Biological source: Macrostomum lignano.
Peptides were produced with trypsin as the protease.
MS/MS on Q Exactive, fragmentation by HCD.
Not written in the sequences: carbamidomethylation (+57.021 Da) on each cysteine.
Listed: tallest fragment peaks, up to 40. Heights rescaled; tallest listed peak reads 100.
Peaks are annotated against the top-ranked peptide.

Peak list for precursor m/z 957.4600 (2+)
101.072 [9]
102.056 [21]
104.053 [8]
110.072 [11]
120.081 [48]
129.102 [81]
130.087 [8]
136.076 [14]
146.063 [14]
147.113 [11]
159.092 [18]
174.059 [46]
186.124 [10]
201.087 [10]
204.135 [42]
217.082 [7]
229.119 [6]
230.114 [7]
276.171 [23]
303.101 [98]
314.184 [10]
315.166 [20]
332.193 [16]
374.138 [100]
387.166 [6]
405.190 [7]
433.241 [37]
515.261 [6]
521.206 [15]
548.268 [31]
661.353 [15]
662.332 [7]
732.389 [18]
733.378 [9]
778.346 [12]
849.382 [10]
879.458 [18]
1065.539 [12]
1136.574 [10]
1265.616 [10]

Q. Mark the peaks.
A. 101.072 imm Q; 102.056 imm E; 104.053 imm M; 120.081 imm F; 129.102 y1-H2O; 130.087 y1-NH3; 146.063 a1; 147.113 y1; 159.092 imm W; 174.059 b1; 186.124 y2-H2O; 201.087 int. EA; 204.135 y2; 217.082 int. DT; 229.119 int. ID; 230.114 int. TQ; 276.171 int. FK; 303.101 b2; 314.184 y3-H2O; 315.166 y3-NH3; 332.193 y3; 374.138 b3; 387.166 int. EAW; 405.190 int. AWF; 433.241 y4; 515.261 int. KEAW; 521.206 b4; 548.268 y5; 661.353 y6; 732.389 y7; 778.346 b6; 849.382 b7; 879.458 y8; 1065.539 y9; 1136.574 y10; 1265.616 y11

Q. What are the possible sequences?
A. (+42.01)-MEAFKEAWFAIDTQGK (almost certain, 99%)

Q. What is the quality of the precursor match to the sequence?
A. The calculated m/z comes out at 957.4587, for an error of +1.3 ppm.